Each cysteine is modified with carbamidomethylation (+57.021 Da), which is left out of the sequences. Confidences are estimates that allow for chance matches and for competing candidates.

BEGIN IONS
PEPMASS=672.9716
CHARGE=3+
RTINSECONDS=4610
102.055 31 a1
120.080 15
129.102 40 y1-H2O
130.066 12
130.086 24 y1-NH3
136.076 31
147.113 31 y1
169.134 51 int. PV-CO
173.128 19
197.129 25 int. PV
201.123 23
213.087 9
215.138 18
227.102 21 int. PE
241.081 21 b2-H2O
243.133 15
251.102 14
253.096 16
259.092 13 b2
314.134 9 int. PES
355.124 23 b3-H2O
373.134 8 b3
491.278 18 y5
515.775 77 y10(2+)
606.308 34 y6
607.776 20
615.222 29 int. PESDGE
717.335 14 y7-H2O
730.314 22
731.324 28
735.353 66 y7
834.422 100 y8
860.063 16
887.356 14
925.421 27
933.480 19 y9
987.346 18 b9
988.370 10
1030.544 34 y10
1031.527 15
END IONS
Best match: EENPESDGEPVVEDGTSVK, 0.99
PTMs: none; Precursor error: +6.1 ppm; Taxon: Homo sapiens; Residues the ladder does not order: P4-E9, G15-V18

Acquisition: Species of origin: Homo sapiens. The sample: material: colorectal tissue, microdissected cells (FFPE); clinical group: adenoma. Digested with trypsin. Peptide fragmentation: HCD.